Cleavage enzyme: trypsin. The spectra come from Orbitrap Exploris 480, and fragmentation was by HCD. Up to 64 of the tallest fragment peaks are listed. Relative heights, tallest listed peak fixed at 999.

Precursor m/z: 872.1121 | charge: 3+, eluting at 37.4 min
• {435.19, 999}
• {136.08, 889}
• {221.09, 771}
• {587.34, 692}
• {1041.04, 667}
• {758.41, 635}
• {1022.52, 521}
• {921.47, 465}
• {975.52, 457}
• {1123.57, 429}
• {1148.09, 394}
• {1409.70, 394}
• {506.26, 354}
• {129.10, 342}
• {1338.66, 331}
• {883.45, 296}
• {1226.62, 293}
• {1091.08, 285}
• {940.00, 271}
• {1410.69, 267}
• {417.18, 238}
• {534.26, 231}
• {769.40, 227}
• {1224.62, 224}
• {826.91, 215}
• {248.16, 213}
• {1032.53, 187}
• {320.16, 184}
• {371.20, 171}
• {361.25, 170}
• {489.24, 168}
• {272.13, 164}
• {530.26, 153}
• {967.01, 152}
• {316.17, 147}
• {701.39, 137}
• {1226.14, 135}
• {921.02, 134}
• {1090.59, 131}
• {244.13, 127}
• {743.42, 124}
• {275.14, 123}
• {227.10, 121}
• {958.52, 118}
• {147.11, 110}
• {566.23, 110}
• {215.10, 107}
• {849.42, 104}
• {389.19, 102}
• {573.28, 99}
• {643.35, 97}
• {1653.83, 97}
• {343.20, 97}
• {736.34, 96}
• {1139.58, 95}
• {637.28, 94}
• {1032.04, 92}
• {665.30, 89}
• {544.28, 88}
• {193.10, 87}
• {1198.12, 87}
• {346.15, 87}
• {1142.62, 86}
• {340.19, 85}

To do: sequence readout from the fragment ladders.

The precursor ion at m/z 872.1121 carries charge 3+, so its neutral mass is 2613.314 Da.

y ladder from the C-terminus, baseline water + proton = 19.018:
y1 147.11: +128.09 = K
y2 248.16: +101.05 = T
y3 361.25: +113.09 = L/I
y5 587.34: +226.09 = tentatively E + P, order unknown
y6 701.39: +114.05 = N
y7 758.41: +57.02 = G
y8 921.47: +163.06 = Y
y9 1022.52: +101.05 = T
y10 1123.57: +101.05 = T
y11 1224.62: +101.05 = T
y12 1338.66: +114.04 = N
y13 1409.70: +71.04 = A
How far from the last y ion to MH+? 1204.62 = a gap that this step does not resolve

b-ion ladder, read starting at the N-terminus, from a single proton (1.007):
b2 221.09: +220.08 = tentatively G + Y, order unknown
b3 320.16: +99.07 = V
b4 435.19: +115.03 = D
b5 534.26: +99.07 = V
b6 665.30: +131.04 = M
b7 736.34: +71.04 = A
b8 849.42: +113.08 = L/I

Between the cleavages of b 849.42 and y 1409.70, by the precursor mass: 356.21 = a gap that this step does not resolve

From these steps alone: <220.08>VDVMAL<356.21>ANTTTYGN<226.09>LTK. Each L may be isoleucine.

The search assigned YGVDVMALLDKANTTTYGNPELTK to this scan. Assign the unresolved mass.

YG weighs 220.085, for the gap of 220.08.
LDK weighs 356.206, for the gap of 356.21.
PE weighs 226.095, for the gap of 226.09.
The peptide's calculated mass is 2613.300 Da.

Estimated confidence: 0.99
Fragment assignments:
129.10 y1-H2O
136.08 Imm-Y
147.11 y1
193.10 a2
215.10 int. VD
221.09 b2
227.10 int. PE
244.13 int. DK
248.16 y2
272.13 int. GVD
316.17 int. MAL
320.16 b3
340.19 int. PEL
346.15 int. DVM
361.25 y3
371.20 y7-NH3++
417.18 b4-H2O
435.19 b4
506.26 a5
534.26 b5
587.34 y5
665.30 b6
701.39 y6
736.34 b7
758.41 y7
769.40 y14++
826.91 y15++
849.42 b8
883.45 y16++
921.47 y8
940.00 y17++
967.01 y18-NH3++
975.52 y18++
1022.52 y9
1032.04 y19-H2O++
1032.53 y19-NH3++
1041.04 y19++
1123.57 y10
1139.58 y21-NH3++
1148.09 y21++
1224.62 y11
1226.14 y23++
1338.66 y12
1409.70 y13